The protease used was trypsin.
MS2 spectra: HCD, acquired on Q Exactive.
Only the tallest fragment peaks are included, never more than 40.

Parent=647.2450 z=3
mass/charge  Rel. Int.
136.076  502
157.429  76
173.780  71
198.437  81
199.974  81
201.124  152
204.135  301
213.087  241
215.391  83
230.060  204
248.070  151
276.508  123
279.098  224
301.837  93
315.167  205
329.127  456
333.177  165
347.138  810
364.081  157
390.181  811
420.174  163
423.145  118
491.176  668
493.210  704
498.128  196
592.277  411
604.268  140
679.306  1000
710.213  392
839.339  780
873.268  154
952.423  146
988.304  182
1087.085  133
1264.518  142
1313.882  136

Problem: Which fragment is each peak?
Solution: 204.135 y2, 333.177 y3, 493.210 y4, 592.277 y5, 679.306 y6, 839.339 y7, 420.174 y7++, 952.423 y8, 248.070 b2, 347.138 b3, 498.128 b4, 710.213 b6, 873.268 b7, 988.304 b8, 315.167 y3-H2O, 230.060 b2-H2O, 329.127 b3-H2O, 213.087 int. PD, 279.098 int. DY, 364.081 int. C[+47.9847]PD, 491.176 int. PDYD, 136.076 Y immonium

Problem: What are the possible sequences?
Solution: C[+57.0215]SVC[+47.9847]PDYDLC[+57.0215]SVC[+57.0215]EGK 90%

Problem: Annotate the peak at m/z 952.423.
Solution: The m/z 952.423 peak is y8, meaning the last 8 residues (LCSVCEGK), charge 1+.

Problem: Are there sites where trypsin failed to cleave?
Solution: No missed cleavages.

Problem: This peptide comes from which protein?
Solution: Sequestosome-1 (SQSTM1, Q13501), residues 142 to 157.

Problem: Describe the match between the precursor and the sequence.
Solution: Calculation gives m/z 647.2441, hence an error of +1.4 ppm.